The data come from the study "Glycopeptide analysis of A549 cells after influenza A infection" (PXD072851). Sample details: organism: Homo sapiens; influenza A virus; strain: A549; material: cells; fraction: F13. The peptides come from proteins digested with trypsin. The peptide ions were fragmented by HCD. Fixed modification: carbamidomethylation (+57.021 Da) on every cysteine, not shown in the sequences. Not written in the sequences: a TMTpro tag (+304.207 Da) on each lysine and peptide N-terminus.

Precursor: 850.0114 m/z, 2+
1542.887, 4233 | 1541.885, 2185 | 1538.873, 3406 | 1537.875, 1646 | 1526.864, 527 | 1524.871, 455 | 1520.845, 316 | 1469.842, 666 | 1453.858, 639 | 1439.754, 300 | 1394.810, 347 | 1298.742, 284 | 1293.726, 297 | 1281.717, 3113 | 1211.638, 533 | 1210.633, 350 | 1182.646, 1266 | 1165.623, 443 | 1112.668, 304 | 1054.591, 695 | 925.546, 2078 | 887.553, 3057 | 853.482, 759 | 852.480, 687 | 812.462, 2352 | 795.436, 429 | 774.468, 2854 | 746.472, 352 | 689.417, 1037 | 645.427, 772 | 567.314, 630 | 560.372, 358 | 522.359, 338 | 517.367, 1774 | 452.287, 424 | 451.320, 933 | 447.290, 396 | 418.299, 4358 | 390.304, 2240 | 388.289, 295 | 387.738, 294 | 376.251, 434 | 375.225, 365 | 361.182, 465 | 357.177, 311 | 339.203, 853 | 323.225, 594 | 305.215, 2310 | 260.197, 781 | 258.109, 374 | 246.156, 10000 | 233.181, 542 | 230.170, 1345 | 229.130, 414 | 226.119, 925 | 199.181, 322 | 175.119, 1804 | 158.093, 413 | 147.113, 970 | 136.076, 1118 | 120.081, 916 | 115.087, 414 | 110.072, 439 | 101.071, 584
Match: IVQELPQLLDAR
Confidence: very strong
Other candidates: none close
PTMs: only the fixed ones; Chemical formula: C70[13C]7H132N18[15N]2O22; Monoisotopic mass: 1698.0001 Da; Precursor error: +4.8 ppm; Bond coverage: 9 of 11; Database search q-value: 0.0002; Precursor neutral mass: 1698.008 Da; Order not shown by the fragments: P6-Q7
Interpreted peaks: immonium Q (101.07), y1-NH3 (158.09), y1 (175.12), int PQ (226.12), y2-NH3 (229.13), y2 (246.16), int QE (258.11), whole tag (305.22), int LPQ (339.20), int VQE (357.18), y3 (361.18), a1 (390.30), b1 (418.30), int LPQL (452.29), b2 (517.37), int PQLLD (567.31), b3 (645.43), a4 (746.47), b4 (774.47), y7-NH3 (795.44), y7 (812.46), b5 (887.55), y8 (925.55), y9 (1054.59), b7 (1112.67), y10-NH3 (1165.62), y10 (1182.65), y11 (1281.72), b10 (1453.86)